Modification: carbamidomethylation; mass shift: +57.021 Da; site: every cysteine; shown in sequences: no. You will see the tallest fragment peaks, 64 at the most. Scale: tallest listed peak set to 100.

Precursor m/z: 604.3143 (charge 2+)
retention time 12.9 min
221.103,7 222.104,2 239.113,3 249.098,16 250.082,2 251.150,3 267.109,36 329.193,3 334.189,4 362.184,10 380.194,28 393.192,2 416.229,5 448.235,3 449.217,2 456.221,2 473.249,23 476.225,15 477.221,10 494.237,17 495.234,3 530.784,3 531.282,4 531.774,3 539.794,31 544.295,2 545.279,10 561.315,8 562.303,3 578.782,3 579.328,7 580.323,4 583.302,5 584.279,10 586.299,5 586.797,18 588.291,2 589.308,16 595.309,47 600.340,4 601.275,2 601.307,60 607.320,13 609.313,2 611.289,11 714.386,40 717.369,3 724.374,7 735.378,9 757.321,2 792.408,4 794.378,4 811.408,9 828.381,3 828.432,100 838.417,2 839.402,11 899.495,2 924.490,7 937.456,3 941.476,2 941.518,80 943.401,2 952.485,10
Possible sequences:
  EHLNIQGSGPR, probability 0.99
Formula: C50H82N18O17 | Precursor error: +2.9 ppm | Bond coverage: 8 of 10 | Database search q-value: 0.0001 | Stretches of unproven order: G9-R11
Identified fragments: 828.432 (y8+), 941.518 (y9+), 601.307 (y6+), 595.309 (precursor-H2O++), 714.386 (y7+), 267.109 (b2+), 539.794 (y10++), 380.194 (b3+), 473.249 (y5+), 494.237 (b4+), 249.098 (b2-H2O+), 589.308 (b5-H2O+), 476.225 (b4-H2O+), 607.320 (b5+), 362.184 (b3-H2O+), 584.279 (y6-NH3+), 735.378 (b6+), 811.408 (y8-NH3+), 579.328 (a5+), 924.490 (y9-NH3+), 416.229 (y4+), 583.302 (y6-H2O+), 531.282 (y10-NH3++), 792.408 (b7+), 329.193 (y3+), 717.369 (b6-H2O+), 239.113 (a2+), 530.784 (y10-H2O++), 251.150 (HL internal), 456.221 (y5-NH3+)

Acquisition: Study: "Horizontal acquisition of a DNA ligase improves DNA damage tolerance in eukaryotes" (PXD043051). The biological material was derived from Adineta vaga. Sample details: material: whole animal soluble protein extract. The peptides come from proteins digested with trypsin. Instrument of acquisition: timsTOF Pro.